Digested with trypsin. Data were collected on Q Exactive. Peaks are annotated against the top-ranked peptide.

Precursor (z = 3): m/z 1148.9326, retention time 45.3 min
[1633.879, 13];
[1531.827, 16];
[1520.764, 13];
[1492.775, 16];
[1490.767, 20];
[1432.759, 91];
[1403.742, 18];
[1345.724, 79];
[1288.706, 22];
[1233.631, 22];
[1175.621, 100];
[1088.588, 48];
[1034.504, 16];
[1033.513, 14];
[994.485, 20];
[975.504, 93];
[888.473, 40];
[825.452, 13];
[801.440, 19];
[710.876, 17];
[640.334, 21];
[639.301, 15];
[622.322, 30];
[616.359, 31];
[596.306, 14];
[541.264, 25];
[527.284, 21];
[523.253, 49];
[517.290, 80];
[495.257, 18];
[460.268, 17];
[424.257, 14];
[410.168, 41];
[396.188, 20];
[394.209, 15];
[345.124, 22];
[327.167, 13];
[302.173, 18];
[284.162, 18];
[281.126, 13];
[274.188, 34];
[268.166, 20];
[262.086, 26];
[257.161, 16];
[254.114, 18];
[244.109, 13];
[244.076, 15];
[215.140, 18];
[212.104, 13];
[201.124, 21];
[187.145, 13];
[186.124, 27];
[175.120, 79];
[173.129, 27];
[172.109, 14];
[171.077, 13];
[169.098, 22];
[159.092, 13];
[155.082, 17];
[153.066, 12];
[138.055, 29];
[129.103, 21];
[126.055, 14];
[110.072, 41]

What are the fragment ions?
  155.082 int(GP)
  159.092 W immonium
  173.129 int(LS-CO)
  175.120 y1
  187.145 int(TL-CO)
  201.124 int(LS)
  212.104 int(GPG)
  215.140 int(TL)
  244.076 int(TC[Carbamidomethyl]-H2O)
  244.109 int(GW)
  257.161 y2-NH3
  262.086 int(TC[Carbamidomethyl])
  268.166 int(PGL)
  274.188 y2
  284.162 int(TLS-H2O)
  302.173 int(TLS)
  410.168 b5-H2O
  460.268 y3
  517.290 y4
  523.253 b6-H2O
  527.284 int(PSQTL)
  541.264 b6
  616.359 y5
  622.322 b7-H2O
  640.334 b7
  710.876 b14-H2O^2+
  801.440 y7
  825.452 b8
  888.473 y8
  975.504 y9
  1088.588 y10
  1175.621 y11
  1288.706 y12
  1345.724 y13
  1432.759 y14
  1531.827 y15

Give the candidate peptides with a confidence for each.
ESGPGLVK[Carbamidomethyl]PSQTLSLTC[Carbamidomethyl]TVSGLSLSSNAVGWVR, 0.85; other, 0.15

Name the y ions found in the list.
y1, y2, y3, y4, y5, y7, y8, y9, y10, y11, y12, y13, y14 and y15.

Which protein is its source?
Ig-like domain-containing protein (A0A3Q2HY39), residues 25 to 57.

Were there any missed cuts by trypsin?
No missed sites.

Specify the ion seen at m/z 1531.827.
The peak at m/z 1531.827 is assigned to y15, which represents the last 15 residues (VSGLSLSSNAVGWVR), charge 1+.